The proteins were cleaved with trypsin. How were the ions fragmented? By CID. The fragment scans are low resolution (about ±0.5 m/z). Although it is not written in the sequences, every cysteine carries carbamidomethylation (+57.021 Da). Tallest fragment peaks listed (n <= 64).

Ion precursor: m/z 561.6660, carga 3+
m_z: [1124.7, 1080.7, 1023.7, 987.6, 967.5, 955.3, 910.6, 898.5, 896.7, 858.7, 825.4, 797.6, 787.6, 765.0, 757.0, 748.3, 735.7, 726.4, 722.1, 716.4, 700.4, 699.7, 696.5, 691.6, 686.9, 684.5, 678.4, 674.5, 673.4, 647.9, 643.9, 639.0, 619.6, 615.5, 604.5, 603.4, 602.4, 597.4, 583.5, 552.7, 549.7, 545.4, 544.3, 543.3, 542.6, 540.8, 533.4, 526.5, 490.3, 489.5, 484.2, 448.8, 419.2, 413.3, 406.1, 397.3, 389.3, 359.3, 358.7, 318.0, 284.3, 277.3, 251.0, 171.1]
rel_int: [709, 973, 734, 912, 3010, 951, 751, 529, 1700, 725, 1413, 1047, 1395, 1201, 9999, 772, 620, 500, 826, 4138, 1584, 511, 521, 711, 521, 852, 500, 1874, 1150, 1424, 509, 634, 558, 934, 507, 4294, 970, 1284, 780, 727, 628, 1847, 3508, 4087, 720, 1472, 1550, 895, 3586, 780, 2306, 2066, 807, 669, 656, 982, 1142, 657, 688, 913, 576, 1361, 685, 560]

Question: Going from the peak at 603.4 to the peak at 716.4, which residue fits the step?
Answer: Difference 113.0, in line with leucine or isoleucine (L/I) (residue mass 113.1).

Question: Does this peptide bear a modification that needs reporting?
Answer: Reportable modification: yes; a heavy SILAC label on K16.

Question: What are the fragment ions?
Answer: 318.0 [y2 +YK[Label:13C(6)15N(2)]], 389.3 [y3 +A], 490.3 [y4 +T], 603.4 [y5 +I], 716.4 [y6 +L], 787.6 [y7 +A], 858.7 [y8 +A], 987.6 [y9 +E], 643.9 [y12++ +DAI], 700.4 [y13++ +I], 757.0 [y14++ +L], 171.1 [b2 +AV], 284.3 [b3 +L], 397.3 [b4 +I], 583.5 [b6 +DA], 696.5 [b7 +I], 825.4 [b8 +E], 413.3 [b8++], 896.7 [b9 +A], 448.8 [b9++], 967.5 [b10 +A], 1080.7 [b11 +L], 540.8 [b11++], 597.4 [b12++ +I], 647.9 [b13++ +T], 765.0 [b15++ +AY], 678.4 [b7-H2O], 639.0 [b13-H2O++], 674.5 [b14-H2O++], 484.2 [b10++ or a5], 797.6 [y15-H2O++ or a8], 604.5 [y5 isotope]

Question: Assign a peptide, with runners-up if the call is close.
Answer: AVLIDAIEAALITAYK[Label:13C(6)15N(2)]
Confidence: very high, 99%

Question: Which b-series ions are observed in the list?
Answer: b2, b3, b4, b6, b7, b8, b9, b10, b11, b12, b13 and b15.

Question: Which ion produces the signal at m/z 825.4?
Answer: Peak at m/z 825.4, assigned b8: the first 8 residues (AVLIDAIE), charge 1+.